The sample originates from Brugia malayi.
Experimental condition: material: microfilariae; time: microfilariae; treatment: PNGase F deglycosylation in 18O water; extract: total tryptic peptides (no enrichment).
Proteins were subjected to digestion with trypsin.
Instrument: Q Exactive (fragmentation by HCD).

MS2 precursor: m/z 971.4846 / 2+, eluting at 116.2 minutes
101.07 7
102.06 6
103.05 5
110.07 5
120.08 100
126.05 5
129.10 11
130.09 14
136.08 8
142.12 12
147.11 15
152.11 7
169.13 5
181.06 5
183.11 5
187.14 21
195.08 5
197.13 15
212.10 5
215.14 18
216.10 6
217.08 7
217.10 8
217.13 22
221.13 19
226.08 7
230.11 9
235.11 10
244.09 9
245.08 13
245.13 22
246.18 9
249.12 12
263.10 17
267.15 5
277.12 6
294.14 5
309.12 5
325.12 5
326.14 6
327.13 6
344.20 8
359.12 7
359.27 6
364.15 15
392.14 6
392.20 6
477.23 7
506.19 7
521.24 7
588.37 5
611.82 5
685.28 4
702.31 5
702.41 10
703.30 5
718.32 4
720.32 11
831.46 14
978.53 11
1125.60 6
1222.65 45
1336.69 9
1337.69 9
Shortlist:
  LTFDENPFFENTQLVK (almost certain)
PTMs: none
Elemental formula: C90H132N20O28
Cleavages seen: 12 of 15
Observed mass: 1940.955 Da
Order not shown by the fragments: L1-T2, F3-D4, T12-Q13
Peak labels: 147.11 = y1, 246.18 = y2, 359.27 = y3, 588.37 = y5, 702.41 = y6, 831.46 = y7, 978.53 = y8, 1125.60 = y9, 1222.65 = y10, 611.82 = y10^2+, 1336.69 = y11, 215.14 = b2, 477.23 = b4, 720.32 = b6, 129.10 = y1-H2O, 130.09 = y1-NH3, 197.13 = b2-H2O, 344.20 = b3-H2O, 702.31 = b6-H2O, 703.30 = b6-NH3, 187.14 = a2, 212.10 = int NP, 216.10 = int NT, 217.08 = int DE-CO, 217.13 = int PF-CO, 221.13 = int TF-CO, 226.08 = int EN-H2O, 230.11 = int TQ, 235.11 = int FD-CO, 244.09 = int EN, 245.08 = int DE, 245.13 = int PF, 249.12 = int TF, 263.10 = int FD, 277.12 = int FE, 359.12 = int DEN, 364.15 = int TFD, 392.14 = int FDE, 392.20 = int PFF, 506.19 = int FDEN, 521.24 = int PFFE, 101.07 = Q immonium, 102.06 = E immonium, 120.08 = F immonium, 1337.69 = y11 M+1